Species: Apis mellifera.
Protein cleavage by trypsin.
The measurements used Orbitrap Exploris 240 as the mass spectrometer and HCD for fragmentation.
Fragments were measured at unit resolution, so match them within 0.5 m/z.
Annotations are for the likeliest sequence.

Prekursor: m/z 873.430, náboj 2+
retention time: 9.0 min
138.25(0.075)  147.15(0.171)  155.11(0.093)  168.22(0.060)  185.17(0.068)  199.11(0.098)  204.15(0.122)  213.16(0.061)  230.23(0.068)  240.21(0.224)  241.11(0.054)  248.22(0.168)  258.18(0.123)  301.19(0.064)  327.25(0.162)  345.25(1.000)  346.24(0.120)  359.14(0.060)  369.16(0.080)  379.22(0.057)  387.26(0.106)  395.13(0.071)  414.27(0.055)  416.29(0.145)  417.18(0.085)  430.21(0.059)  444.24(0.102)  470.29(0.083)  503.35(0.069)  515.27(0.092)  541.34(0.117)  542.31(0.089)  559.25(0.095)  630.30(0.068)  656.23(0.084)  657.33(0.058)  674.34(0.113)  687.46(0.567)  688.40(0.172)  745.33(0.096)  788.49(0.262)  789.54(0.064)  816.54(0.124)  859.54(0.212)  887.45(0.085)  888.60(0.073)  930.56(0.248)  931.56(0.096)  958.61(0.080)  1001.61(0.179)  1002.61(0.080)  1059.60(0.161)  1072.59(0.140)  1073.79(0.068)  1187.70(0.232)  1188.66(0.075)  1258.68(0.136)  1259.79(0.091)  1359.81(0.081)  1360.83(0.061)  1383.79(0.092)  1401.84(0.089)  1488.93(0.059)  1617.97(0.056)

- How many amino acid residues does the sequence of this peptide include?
  18 residues long.

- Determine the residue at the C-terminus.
  Lysine, K.

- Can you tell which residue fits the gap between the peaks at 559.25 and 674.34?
  Gap 115.09: aspartate (D), residue mass 115.03.

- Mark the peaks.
  147.15: y(1), 240.21: b(2)-H2O, 248.22: y(2), 258.18: b(2), 327.25: y(3)-H2O, 345.25: y(3), 359.14: a(3), 369.16: b(3)-H2O, 387.26: b(3), 416.29: y(4), 430.21: y(9)++, 444.24: b(9)++, 470.29: b(4)-H2O, 503.35: y(5), 541.34: b(5)-H2O, 559.25: b(5), 656.23: b(6)-H2O, 674.34: b(6), 687.46: y(7), 688.40: y(7) M+1, 745.33: b(7), 788.49: y(8), 789.54: y(8) M+1, 816.54: b(8), 859.54: y(9), 887.45: b(9), 930.56: y(10), 931.56: y(10) M+1, 958.61: b(10), 1001.61: y(11), 1002.61: y(11) M+1, 1059.60: b(11), 1072.59: y(12), 1073.79: y(12) M+1, 1187.70: y(13), 1188.66: y(13) M+1, 1258.68: y(14), 1259.79: y(14) M+1, 1359.81: y(15), 1360.83: y(15) M+1, 1383.79: b(15)-H2O, 1401.84: b(15), 1488.93: y(16), 1617.97: y(17)

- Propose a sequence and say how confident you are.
  KEETADAAAATPSSAPTK
Est. probability: 0.99

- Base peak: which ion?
  m/z 345.25 is identified as y(3), representing the last 3 residues (PTK), charge 1+.